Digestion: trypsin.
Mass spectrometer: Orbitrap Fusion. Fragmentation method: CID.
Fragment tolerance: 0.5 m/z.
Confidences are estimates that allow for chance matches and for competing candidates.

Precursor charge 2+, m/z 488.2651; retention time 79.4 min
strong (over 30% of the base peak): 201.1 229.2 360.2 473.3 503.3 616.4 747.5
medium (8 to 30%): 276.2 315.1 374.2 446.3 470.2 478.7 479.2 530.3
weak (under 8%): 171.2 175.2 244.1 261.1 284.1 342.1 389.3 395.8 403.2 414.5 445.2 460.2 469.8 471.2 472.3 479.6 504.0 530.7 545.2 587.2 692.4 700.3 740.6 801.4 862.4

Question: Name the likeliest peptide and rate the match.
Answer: {"DIMLGGLTR": "99%"}

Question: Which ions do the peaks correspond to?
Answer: y1 +R at 175.2, y2 +T at 276.2, y3 +L at 389.3, y4 +G at 446.3, y5 +G at 503.3, y6 +L at 616.4, y7 +M at 747.5, y7^2 at 374.2, b2 +DI at 229.2, b3 +M at 360.2, b4 +L at 473.3, b5 +G at 530.3, b6 +G at 587.2, b7 +L at 700.3, b8 +T at 801.4, b3-H2O at 342.1, a2 at 201.1, a4 at 445.2, precursor-H2O^2 at 479.2

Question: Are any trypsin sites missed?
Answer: No site was missed.

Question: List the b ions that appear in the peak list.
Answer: b2, b3, b4, b5, b6, b7 and b8.

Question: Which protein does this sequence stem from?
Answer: Glutamine--fructose-6-phosphate aminotransferase [isomerizing] (AB1Y20_008661, A0AB34IR50), residues 15 to 23.

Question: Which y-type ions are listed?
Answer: y1, y2, y3, y4, y5, y6 and y7.